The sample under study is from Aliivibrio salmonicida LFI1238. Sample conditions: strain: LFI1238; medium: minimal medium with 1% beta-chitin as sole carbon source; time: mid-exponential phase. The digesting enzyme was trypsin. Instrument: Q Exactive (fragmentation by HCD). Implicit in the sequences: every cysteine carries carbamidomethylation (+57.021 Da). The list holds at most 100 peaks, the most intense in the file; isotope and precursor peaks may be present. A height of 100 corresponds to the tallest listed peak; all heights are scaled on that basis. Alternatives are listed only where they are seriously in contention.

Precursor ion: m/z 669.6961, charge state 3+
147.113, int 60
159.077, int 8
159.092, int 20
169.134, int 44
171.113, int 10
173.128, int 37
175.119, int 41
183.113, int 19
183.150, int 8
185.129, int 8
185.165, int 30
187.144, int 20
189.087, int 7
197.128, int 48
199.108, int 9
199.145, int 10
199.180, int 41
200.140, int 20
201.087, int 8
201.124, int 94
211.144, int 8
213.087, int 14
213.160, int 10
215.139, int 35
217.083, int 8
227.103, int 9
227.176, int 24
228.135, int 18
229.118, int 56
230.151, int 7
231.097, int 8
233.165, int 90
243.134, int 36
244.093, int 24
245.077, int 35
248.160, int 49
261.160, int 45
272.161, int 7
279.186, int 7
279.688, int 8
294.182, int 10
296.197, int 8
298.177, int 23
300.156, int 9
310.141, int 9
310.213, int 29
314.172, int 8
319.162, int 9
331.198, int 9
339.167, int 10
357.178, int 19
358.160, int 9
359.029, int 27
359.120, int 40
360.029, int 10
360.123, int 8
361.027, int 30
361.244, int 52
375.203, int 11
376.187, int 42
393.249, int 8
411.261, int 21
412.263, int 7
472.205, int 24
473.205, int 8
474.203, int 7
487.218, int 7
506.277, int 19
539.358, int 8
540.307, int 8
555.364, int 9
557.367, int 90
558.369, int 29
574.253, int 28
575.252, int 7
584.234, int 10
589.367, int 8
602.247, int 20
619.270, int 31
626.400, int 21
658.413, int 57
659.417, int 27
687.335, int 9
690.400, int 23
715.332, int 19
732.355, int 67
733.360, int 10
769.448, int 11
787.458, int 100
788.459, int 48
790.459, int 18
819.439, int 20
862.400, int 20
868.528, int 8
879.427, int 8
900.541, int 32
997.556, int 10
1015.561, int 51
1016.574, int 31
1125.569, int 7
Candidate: FLDENLFLDIETPVLTK (prob. 99%)
Mods: none | Calculated monoisotopic mass: 2006.0612 Da | Explained intensity: 51% | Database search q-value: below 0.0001 | Protein's organism: Aliivibrio salmonicida | Observed mass: 2006.066 Da | Residues the ladder does not order: F1-L2, E4-N5, P13-V14
Peaks accounted for: y1 = 147.11; y2 = 248.16; y3 = 361.24; y5 = 557.37; y5(2+) = 279.19; y6 = 658.41; y7 = 787.46; y8 = 900.54; y9 = 1015.56; b2 = 261.16; b3 = 376.19; b5 = 619.27; b6 = 732.36; b7 = 879.43; y2-H2O = 230.15; y5-H2O = 539.36; y7-H2O = 769.45; y9-H2O = 997.56; b4-H2O = 487.22; b5-NH3 = 602.25; b6-NH3 = 715.33; b7-NH3 = 862.40; a2 = 233.17; internal-TPV = 298.18; internal-PVL = 310.21; internal-ENL-H2O = 339.17; internal-ENL = 357.18; internal-LDE = 358.16; internal-DEN = 359.12; internal-NLF = 375.20; internal-TPVL = 411.26; internal-LDEN = 472.21; internal-DEN M+1 = 360.12; internal-TPVL M+1 = 412.26; internal-LDEN M+1 = 473.21; y5 M+1 = 558.37; y6 M+1 = 659.42; b6 M+1 = 733.36; y7 M+1 = 788.46